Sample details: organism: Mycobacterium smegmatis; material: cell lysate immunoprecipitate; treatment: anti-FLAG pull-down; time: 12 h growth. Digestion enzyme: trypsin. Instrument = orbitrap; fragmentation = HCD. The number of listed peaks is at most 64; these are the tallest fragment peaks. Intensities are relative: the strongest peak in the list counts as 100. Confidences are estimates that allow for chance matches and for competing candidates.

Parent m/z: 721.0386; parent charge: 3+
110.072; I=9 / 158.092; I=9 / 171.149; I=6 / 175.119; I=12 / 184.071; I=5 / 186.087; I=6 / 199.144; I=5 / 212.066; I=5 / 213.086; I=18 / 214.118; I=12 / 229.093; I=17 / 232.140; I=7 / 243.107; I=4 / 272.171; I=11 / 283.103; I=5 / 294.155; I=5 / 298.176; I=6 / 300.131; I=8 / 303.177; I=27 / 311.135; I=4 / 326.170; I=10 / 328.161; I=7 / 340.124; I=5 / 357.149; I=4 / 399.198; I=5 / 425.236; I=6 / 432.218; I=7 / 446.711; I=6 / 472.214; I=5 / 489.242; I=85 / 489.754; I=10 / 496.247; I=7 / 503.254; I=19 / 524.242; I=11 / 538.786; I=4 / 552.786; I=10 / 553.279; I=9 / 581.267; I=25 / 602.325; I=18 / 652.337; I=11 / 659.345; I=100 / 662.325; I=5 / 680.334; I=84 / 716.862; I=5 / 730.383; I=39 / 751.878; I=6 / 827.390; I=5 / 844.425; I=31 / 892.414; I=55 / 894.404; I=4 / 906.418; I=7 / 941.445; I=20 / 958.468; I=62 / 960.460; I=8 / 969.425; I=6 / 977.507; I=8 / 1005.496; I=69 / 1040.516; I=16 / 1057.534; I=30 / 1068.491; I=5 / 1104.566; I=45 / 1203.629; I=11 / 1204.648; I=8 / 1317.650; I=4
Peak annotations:
110.072: imm(H)
158.092: y1-NH3
171.149: VV-CO internal
175.119: y1
186.087: NA internal
199.144: VV internal
213.086: PD internal
214.118: VN internal
229.093: NN internal
232.140: y2
243.107: NAG internal
294.155: HGV internal
300.131: NNA internal
303.177: y3
326.170: PDI internal
328.161: VNN internal
357.149: NNAG internal
399.198: VNNA internal
425.236: VPDI internal
432.218: y4
446.711: b9++
472.214: y5-NH3
489.242: y5
496.247: a5
503.254: b10++
524.242: b5
552.786: b11++
581.267: b6
602.325: y6
652.337: a7
659.345: y7
662.325: b7-H2O
680.334: b7
730.383: y8
751.878: b15++
844.425: y9
892.414: b9
941.445: y10-NH3
958.468: y10
977.507: a10
1005.496: b10
1040.516: y11-NH3
1057.534: y11
1104.566: b11
1203.629: b12
Top hit: VSAEHGVPDIVVNNAGIGQ(deam)AGR (confident, 98%)
Modifications: deamidation on Q19
Theoretical neutral mass: 2160.0923 Da
Precursor error: +0.8 ppm
Intensity explained: 89%
Cleavages seen: 16 of 21
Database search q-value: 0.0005
Neutral mass: 2160.094 Da
Residues the ladder does not order: V1-H5, P8-D9